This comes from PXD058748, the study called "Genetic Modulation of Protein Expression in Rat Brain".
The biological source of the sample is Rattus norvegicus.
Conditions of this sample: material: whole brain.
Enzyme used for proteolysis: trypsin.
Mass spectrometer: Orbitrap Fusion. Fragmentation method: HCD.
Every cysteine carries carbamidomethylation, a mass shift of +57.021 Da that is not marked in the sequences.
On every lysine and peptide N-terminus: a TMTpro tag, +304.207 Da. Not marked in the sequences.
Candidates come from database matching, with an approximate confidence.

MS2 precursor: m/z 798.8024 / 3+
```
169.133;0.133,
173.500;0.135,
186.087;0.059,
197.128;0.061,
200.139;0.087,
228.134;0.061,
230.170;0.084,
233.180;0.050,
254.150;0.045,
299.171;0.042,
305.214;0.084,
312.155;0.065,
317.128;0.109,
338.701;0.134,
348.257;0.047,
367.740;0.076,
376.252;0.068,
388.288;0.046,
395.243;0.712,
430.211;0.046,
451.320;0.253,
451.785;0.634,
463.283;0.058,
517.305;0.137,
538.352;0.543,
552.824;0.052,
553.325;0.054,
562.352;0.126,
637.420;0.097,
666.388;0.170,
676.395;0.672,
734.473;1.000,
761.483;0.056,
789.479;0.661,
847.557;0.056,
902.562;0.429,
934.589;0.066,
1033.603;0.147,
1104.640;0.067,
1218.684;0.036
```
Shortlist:
* ASVNLLMANLESLPVSK, very high, 99%
Mods: only the fixed ones
Chemical formula: C94[13C]14H186N22[15N]4O31S
Observed mass: 2393.385 Da
Assigned peaks:
| m/z | ion |
|---|---|
| 451.320 | y1 |
| 538.352 | y2 |
| 637.420 | y3 |
| 734.473 | y4 |
| 367.740 | y4²⁺ |
| 847.557 | y5 |
| 934.589 | y6 |
| 376.252 | b1 |
| 463.283 | b2 |
| 562.352 | b3 |
| 676.395 | b4 |
| 789.479 | b5 |
| 902.562 | b6 |
| 1033.603 | b7 |
| 1104.640 | b8 |
| 1218.684 | b9 |
| 348.257 | a1 |
| 761.483 | a5 |
| 169.133 | int. PV-CO |
| 186.087 | int. AN |
| 197.128 | int. PV |
| 200.139 | int. NL-CO |
| 228.134 | int. NL |
| 299.171 | int. ANL |
| 317.128 | int. MAN |
| 430.211 | int. LMAN |
| 305.214 | intact tag |